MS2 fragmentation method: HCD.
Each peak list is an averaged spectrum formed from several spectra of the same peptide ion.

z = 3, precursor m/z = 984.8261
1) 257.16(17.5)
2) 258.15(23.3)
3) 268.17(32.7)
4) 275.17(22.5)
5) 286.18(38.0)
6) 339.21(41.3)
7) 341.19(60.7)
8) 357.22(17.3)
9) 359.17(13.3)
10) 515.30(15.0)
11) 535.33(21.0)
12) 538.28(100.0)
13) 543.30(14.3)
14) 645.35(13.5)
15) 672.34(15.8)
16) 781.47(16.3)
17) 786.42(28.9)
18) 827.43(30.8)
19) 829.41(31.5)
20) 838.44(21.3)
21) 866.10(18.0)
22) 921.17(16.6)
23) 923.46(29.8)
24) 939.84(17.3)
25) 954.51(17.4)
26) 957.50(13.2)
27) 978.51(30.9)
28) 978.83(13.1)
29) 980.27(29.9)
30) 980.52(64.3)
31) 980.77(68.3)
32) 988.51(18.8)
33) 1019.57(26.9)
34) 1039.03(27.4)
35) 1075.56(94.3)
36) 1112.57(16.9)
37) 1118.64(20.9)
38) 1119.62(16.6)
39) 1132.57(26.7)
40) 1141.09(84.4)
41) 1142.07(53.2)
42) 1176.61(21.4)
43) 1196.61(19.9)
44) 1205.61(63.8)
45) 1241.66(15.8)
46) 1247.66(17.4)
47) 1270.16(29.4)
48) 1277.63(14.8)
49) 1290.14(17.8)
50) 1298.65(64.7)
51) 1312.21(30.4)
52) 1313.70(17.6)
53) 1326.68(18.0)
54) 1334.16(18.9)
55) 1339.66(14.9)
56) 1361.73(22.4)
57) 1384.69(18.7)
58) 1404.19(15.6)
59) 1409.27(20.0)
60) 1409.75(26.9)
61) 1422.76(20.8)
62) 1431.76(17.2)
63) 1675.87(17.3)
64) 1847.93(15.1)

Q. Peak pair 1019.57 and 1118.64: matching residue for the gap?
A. gap=99.07; residue=valine (V); residue mass=99.07

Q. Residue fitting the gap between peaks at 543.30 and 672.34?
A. The gap equals 129.04 and corresponds to glutamate (E), which has a residue mass of 129.04.

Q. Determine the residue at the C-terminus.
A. Lysine, K.

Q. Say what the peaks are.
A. y2 +QK (275.17), y4 +FI (535.33), y4^2 (268.17), y8 (1019.57), y9 +V (1118.64), y11 +NE (1361.73), y13 +WQ (1675.87), y13^2 (838.44), y15 +GD (1847.93), y16^2 +K (988.51), y17^2 +T (1039.03), y18^2 +F (1112.57), y19^2 +G (1141.09), y20^2 +E (1205.61), y21^2 +W (1298.65), y22^2 +A (1334.16), y23^2 +T (1384.69), y23^3 (923.46), b3 +LAT (286.18), b4 +A (357.22), b5 +W (543.30), b6 +E (672.34), b12 (1277.63), b23^2 (1339.66), y2-18 (257.16), y2-17 (258.15), y19-17^2 (1132.57), y20-18^2 (1196.61), y21-17^2 (1290.14), b4-18 (339.21), a5 (515.30), p-18^3 (978.83), int. TAW (359.17)

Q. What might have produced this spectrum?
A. LATAWEGFTKGDWQNEVNVRDFIQK, 99%